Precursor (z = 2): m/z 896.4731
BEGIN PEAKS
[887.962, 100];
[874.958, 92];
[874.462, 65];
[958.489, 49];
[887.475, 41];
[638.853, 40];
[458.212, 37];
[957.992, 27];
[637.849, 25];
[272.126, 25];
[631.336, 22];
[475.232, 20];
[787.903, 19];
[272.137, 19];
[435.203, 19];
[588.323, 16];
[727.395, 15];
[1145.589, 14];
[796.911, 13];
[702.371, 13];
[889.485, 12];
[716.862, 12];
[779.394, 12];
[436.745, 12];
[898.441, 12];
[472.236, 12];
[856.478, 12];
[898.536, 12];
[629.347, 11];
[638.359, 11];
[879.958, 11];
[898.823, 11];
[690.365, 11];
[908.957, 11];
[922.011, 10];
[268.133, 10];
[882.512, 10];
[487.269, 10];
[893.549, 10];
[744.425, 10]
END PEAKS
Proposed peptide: TVTSELSTTQRLWNR
Probability: 99%
Chemical formula: C76H126N24O26; Mass error: +2.3 ppm; Intensity explained: 29%; Bonds covered: 5 of 14; Measured neutral mass: 1790.932 Da; Order not fixed by the main ion series: T1-S4, L6-T8, T9-Q10, L12-R15
Peak labels:
ion	m/z
y(4)	588.323
y(5) +R	744.425
y(7)²⁺ +TQ	487.269
y(10)²⁺ +LST	637.849
y(11)²⁺ +E	702.371
y(2)-NH3	272.137
y(3)-NH3	458.212
y(5)-NH3	727.395
y(13)-NH3²⁺	787.903
precursor-NH3²⁺	887.962

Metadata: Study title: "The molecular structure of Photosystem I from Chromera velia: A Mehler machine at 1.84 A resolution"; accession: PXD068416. Sample origin: Chromera velia. Experimental condition: extract: in-gel tryptic digest. Proteins were cut into peptides with trypsin. Instrument: timsTOF SCP.